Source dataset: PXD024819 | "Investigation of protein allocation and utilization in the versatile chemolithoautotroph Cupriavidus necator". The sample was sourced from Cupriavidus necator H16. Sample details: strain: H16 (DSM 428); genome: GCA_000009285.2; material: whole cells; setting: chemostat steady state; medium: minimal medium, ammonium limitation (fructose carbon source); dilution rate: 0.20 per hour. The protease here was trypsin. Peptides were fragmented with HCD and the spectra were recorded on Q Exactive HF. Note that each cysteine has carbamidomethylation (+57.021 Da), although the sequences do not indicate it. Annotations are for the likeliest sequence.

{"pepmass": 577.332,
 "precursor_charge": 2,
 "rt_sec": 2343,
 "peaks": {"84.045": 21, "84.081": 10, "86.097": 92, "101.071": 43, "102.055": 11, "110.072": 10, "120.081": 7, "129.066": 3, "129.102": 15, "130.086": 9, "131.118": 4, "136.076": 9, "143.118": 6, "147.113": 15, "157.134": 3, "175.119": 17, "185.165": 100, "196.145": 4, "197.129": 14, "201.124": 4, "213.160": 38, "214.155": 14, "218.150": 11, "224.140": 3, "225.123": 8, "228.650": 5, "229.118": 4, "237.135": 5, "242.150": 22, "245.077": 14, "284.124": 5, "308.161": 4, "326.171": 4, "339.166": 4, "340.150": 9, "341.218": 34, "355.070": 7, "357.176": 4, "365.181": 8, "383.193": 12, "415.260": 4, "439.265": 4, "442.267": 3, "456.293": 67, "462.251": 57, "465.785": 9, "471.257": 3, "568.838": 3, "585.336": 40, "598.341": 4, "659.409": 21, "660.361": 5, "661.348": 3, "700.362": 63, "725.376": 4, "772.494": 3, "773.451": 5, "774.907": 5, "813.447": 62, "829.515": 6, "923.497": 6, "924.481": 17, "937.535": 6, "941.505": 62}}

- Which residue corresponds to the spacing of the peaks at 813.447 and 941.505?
  Measured gap 128.058 versus residue mass 128.059: a match to glutamine (Q).

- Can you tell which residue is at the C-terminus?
  Arginine (R)

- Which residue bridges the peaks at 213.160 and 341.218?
  The separation is 128.058, consistent with glutamine (Q) at residue mass 128.059.

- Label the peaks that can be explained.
  175.119 (y1 +R), 456.293 (y4 +PAL), 585.336 (y5 +E), 700.362 (y6 +D), 813.447 (y7 +I), 941.505 (y8 +Q), 471.257 (y8++), 213.160 (b2 +VI), 341.218 (b3 +Q), 439.265 (y4-NH3), 923.497 (y8-H2O), 924.481 (y8-NH3), 462.251 (y8-H2O++), 185.165 (a2), 201.124 (internal ID-CO), 214.155 (internal IQ-CO), 229.118 (internal ID), 242.150 (internal IQ), 245.077 (internal DE), 357.176 (internal QID), 84.045 (imm. E-H2O), 86.097 (imm. L/I), 101.071 (imm. Q), 102.055 (imm. E)

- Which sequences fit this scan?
  * VIQIDEPALR 0.99

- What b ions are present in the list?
  b2 and b3.

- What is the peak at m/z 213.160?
  The identity of the m/z 213.160 peak is b2: the first 2 residues (VI), charge 1+.

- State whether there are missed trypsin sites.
  None were missed.

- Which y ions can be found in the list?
  y1, y4, y5, y6, y7 and y8.